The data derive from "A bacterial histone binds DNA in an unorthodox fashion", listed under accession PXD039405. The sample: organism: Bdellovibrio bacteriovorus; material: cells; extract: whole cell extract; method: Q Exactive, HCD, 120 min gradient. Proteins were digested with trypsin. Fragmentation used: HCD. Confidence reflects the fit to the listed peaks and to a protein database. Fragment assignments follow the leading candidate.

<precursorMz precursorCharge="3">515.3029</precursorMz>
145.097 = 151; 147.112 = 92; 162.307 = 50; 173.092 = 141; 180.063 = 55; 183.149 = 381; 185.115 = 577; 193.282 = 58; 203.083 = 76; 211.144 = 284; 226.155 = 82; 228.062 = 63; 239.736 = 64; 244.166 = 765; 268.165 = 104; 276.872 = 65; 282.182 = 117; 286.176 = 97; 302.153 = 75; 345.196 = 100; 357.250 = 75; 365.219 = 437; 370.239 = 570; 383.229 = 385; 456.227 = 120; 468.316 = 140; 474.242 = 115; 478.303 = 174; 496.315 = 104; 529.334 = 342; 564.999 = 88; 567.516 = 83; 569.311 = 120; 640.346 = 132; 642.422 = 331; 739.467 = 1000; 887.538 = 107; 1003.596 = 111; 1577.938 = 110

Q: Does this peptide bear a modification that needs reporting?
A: The answer is no.

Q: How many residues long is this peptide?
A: A total of 15 residues.

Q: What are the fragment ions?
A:
147.112	y1 +K
244.166	y2 +P
357.250	y3 +L
529.334	y5 +AT
642.422	y6 +L
739.467	y7 +P
370.239	y7 2+
173.092	b2 +TA
474.242	b5 +MGI
226.155	y2-H2O
456.227	b5-H2O
569.311	b6-H2O
640.346	b7-H2O
145.097	a2
183.149	internal-PL-CO
203.083	internal-AM
211.144	internal-PL
268.165	internal-LAT-H2O
282.182	internal-PLA
286.176	internal-LAT
302.153	internal-MGI
383.229	internal-PLAT
496.315	internal-PLATL

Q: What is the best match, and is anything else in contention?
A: TAMGILAFPLATLPK
Conf.: secure, 99%
Alternatives: none close